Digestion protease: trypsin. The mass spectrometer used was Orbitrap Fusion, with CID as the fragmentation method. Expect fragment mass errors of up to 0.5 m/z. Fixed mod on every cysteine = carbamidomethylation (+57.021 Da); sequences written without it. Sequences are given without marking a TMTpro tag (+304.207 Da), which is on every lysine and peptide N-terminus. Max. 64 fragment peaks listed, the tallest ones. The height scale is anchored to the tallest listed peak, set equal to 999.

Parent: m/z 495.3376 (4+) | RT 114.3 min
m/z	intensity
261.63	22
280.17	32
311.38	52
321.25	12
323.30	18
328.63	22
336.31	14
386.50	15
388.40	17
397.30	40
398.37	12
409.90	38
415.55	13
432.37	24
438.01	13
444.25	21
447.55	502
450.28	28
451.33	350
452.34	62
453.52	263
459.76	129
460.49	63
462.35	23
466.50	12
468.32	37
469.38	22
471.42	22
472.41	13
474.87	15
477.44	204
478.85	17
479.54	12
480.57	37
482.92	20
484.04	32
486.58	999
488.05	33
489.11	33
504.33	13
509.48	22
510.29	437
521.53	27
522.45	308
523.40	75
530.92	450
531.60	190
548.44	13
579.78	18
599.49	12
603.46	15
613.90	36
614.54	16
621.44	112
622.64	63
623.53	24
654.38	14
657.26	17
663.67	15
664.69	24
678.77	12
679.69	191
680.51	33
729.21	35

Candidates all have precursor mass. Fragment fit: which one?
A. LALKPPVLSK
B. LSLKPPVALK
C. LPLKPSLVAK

C
Matched b and y ions: 6 for A, 3 for B and 12 for C.

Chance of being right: 0.99
Explained peaks: 451.33 y1, 522.45 y2, 621.44 y3, 459.76 y6^2, 530.92 b4^2, 679.69 b7^2, 452.34 y1 13C, 523.40 y2 13C